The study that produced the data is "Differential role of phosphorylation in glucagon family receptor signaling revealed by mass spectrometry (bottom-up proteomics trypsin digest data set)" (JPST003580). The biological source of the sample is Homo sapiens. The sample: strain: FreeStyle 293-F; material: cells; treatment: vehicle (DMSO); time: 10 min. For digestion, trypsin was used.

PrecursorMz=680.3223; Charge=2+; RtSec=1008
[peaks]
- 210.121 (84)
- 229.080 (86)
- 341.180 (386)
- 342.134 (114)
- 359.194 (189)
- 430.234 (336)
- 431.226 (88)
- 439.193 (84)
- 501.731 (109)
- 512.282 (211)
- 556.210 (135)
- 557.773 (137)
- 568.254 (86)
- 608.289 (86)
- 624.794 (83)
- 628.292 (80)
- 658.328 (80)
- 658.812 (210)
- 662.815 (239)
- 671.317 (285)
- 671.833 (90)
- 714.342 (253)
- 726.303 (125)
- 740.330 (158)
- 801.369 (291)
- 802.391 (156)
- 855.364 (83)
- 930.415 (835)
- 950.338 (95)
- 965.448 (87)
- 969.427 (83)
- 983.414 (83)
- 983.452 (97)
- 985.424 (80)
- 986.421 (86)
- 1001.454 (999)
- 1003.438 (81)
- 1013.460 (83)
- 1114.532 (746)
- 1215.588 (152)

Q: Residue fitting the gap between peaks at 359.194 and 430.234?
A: Peak-to-peak difference 71.040; matches alanine (A), residue mass 71.037.

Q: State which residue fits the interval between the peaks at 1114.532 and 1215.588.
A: Between the peaks lies a gap of 101.056, matching threonine (T), for which the residue mass is 101.048.

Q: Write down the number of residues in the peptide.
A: 12 amino acid residues.

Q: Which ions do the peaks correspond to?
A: 341.180 (b3-H2O); 359.194 (b3); 430.234 (b4); 439.193 (int SDHV); 512.282 (y4); 557.773 (y10++); 608.289 (y11++); 628.292 (b6-H2O); 671.317 (p-H2O++); 714.342 (y6); 801.369 (y7); 930.415 (y8); 983.452 (y9-H2O); 985.424 (b9); 986.421 (b9 13C); 1001.454 (y9); 1114.532 (y10); 1215.588 (y11)

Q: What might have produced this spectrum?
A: (+57.02)-STLAESSDHVEK
ID confidence: high, 85%
Also possible: something else (very low, 15%)

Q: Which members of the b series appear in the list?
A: b3, b4 and b9.

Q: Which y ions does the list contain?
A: y4, y6, y7, y8, y9, y10 and y11.

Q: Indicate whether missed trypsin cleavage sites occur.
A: None present.

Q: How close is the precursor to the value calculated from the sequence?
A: Error -1.0 ppm vs. calculated m/z 680.3230.